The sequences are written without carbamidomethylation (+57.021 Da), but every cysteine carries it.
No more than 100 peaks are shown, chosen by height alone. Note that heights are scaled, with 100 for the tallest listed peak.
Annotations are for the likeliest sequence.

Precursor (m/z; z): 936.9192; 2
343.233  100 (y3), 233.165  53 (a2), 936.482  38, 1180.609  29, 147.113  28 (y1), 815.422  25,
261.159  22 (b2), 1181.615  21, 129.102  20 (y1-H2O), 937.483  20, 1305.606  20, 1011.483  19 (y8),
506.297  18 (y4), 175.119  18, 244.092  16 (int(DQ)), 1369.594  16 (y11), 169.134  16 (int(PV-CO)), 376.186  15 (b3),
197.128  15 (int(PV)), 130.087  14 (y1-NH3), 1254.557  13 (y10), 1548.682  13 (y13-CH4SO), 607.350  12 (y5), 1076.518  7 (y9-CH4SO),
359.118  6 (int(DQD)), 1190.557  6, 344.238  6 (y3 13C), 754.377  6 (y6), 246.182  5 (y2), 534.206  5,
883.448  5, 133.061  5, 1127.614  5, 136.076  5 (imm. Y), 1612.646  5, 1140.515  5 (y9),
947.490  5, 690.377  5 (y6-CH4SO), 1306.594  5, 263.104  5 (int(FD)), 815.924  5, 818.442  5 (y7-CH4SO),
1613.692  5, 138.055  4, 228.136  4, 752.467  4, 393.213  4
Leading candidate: LFDQDNEEQM[Oxidation]TYPVK
Conf.: very strong, 99%
PTMs: oxidation on M10
Molecular formula: C81H121N19O30S
Mass error: -0.5 ppm
Matched intensity: 65%
Protein: C3/C5 convertase (DPMN_149684, A0A9D4J5J2)
Protein's organism: Dreissena polymorpha
Precursor neutral mass: 1871.824 Da

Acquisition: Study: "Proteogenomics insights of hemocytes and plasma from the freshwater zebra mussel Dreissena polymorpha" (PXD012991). Sample species: Dreissena polymorpha. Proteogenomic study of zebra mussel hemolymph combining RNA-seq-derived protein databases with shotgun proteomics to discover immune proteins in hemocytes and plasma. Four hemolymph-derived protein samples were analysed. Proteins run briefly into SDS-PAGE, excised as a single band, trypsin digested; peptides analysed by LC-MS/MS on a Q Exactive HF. Peptides were produced with trypsin as the protease.